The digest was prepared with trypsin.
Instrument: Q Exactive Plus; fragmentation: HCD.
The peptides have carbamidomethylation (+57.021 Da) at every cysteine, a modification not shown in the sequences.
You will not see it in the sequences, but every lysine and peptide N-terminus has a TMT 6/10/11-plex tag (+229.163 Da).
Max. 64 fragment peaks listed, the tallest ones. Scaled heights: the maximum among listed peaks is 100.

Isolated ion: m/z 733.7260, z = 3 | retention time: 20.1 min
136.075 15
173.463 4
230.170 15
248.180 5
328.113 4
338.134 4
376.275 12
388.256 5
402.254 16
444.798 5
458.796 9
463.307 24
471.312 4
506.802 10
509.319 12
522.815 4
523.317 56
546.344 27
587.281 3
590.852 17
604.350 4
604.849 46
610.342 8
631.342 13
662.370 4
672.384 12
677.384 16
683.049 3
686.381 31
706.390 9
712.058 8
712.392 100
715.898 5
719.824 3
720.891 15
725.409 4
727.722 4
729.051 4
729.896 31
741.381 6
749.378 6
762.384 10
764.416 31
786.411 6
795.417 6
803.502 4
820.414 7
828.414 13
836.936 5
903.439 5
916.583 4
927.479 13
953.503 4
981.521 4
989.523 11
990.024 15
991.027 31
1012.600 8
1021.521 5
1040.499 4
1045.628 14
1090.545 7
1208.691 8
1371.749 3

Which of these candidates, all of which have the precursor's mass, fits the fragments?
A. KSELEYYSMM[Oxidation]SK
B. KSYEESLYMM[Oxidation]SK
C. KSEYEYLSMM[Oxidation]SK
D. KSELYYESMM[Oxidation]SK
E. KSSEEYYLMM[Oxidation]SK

Answer: A

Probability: 99%
Fragment ions: 712.392: parent-CH4SO+++, 523.317: b5++, 604.849: b6++, 764.416: y5-CH4SO+, 729.896: b8++, 686.381: b7++, 546.344: y3-CH4SO+, 463.307: y2+, 677.384: y4-CH4SO+, 402.254: b3++, 136.075: imm Y, 720.891: b8-H2O++, 230.170: whole tag, 1045.628: b5+, 927.479: y6-CH4SO+, 828.414: y5+, 376.275: y1+, 458.796: b4++, 610.342: y3+, 1208.691: b6+, 1090.545: y7-CH4SO+, 741.381: y4+, 795.417: b9++, 786.411: b9-H2O++, 903.439: b11-H2O++, 803.502: b3+, 916.583: b4+, 727.722: parent-H2O+++, 1371.749: b7+